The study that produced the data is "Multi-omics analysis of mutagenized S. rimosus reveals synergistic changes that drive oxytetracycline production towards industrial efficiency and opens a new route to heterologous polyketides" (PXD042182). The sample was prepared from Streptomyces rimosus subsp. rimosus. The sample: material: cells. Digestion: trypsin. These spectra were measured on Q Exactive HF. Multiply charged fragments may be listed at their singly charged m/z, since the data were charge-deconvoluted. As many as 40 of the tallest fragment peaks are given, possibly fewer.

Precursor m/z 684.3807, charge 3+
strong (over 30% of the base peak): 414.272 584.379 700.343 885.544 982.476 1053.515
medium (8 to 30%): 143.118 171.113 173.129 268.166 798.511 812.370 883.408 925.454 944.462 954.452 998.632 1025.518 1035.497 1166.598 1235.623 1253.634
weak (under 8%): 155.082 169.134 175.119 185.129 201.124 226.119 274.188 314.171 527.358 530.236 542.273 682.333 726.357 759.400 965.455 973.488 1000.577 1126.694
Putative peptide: AVAYHGTPQGALSITGLPGLK
Confidence: very high
Modifications: none; Monoisotopic mass: 2050.1211 Da; Share of listed intensity explained: 84%; Bond coverage: 11 of 20; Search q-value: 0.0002; Species: Streptomyces rimosus
Peak assignments: 414.272 y4, 527.358 y5, 584.379 y6, 798.511 y8, 885.544 y9, 998.632 y10, 1126.694 y12, 171.113 b2, 542.273 b5, 700.343 b7, 925.454 b9, 982.476 b10, 1053.515 b11, 1166.598 b12, 1253.634 b13, 682.333 b7-H2O, 965.455 b10-NH3, 1035.497 b11-H2O, 1235.623 b13-H2O, 143.118 a2, 1025.518 a11, 155.082 internal-PG, 173.129 internal-LS-CO, 185.129 internal-AL, 201.124 internal-LS, 226.119 internal-PQ, 268.166 internal-GLP